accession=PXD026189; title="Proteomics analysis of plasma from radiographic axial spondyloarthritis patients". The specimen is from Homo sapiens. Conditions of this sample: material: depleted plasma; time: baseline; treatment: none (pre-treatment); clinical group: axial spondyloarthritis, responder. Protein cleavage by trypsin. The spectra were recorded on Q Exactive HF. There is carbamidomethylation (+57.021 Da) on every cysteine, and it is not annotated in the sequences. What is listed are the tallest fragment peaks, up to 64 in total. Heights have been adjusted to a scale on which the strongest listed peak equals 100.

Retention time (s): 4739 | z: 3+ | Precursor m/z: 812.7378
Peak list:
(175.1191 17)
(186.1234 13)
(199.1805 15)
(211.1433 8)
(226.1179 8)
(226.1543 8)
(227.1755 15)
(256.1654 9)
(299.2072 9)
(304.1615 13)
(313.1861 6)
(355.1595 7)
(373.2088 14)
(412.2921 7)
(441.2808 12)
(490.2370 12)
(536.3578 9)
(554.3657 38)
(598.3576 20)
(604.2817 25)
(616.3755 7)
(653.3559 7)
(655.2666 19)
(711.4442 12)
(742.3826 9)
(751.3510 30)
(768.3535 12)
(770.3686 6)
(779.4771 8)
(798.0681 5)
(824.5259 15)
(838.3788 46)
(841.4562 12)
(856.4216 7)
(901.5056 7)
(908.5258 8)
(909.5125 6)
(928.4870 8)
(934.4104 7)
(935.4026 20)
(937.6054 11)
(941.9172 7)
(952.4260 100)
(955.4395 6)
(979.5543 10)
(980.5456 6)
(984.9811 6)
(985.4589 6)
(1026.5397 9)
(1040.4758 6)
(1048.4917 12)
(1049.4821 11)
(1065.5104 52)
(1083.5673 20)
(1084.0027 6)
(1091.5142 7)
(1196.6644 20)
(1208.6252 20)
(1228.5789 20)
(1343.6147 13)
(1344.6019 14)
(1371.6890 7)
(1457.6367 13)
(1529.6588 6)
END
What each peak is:
  175.12 y1
  186.12 internal-GK
  211.14 internal-LP
  226.12 internal-PQ
  256.17 b3
  299.21 internal-LGK
  304.16 y2
  313.19 b4
  355.16 internal-PQQ[+0.9840]
  412.29 internal-LGKL
  441.28 b5
  490.24 y3
  536.36 b6-H2O
  554.37 b6
  604.28 y4
  655.27 internal-PQQ[+0.9840]AND
  751.35 y5
  779.48 b8
  838.38 y6
  908.53 b9
  934.41 y7-H2O
  935.40 y7-NH3
  941.92 y15++
  952.43 y7
  979.55 b10
  1048.49 y8-NH3
  1065.51 y8
  1208.63 b12
  1228.58 y9
  1343.61 y10
  1371.69 b13
  1457.64 y11
Possible identities:
- AALGKLPQQ[+0.9840]ANDYLNSFNWER (probable)
- AALGKLPQ[+0.9840]QANDYLNSFNWER (outside chance)
Monoisotopic mass: 2435.1870 Da
Precursor mass error: +1.9 ppm
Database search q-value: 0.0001
Source protein: Apolipoprotein B-100 (APOB, P04114)
Residues: 2113-2133
Protein's organism: Homo sapiens